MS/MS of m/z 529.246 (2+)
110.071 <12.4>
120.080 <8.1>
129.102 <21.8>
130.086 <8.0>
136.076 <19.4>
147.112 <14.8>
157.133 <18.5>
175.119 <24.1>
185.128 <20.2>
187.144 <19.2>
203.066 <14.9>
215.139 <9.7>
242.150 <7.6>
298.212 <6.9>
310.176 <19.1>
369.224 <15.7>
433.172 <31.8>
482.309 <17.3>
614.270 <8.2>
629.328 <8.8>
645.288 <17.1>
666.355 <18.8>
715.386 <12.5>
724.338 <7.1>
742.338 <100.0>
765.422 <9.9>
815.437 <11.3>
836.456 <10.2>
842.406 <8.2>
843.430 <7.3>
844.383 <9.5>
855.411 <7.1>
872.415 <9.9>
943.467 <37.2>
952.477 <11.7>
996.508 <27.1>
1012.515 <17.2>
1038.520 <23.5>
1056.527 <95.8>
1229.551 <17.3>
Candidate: SDLPGYDYK
Confidence: 99%
Modifications: none; Monoisotopic mass: 1056.4764 Da; Explained intensity: 32%; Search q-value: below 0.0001; Protein: Uncharacterized protein (g.14301, A0A1B6F2U5); Order not fixed by the main ion series: S1-D2, G5-D7
Fragment ions: 129.10 is y1-H2O, 130.09 is y1-NH3, 136.08 is imm(Y), 147.11 is y1, 203.07 is b2, 310.18 is y2, 433.17 is int PGYD, 645.29 is y5, 742.34 is y6

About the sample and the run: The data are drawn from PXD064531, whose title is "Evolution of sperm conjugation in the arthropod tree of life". Sample details: organism: Cuerna striata; material: spermatostyles (pooled from several males); extract: SDS-PAGE gel slice, in-gel tryptic digest; fraction: gel slice 2. Cleavage enzyme: trypsin. Note that the instrument was Orbitrap Fusion Lumos.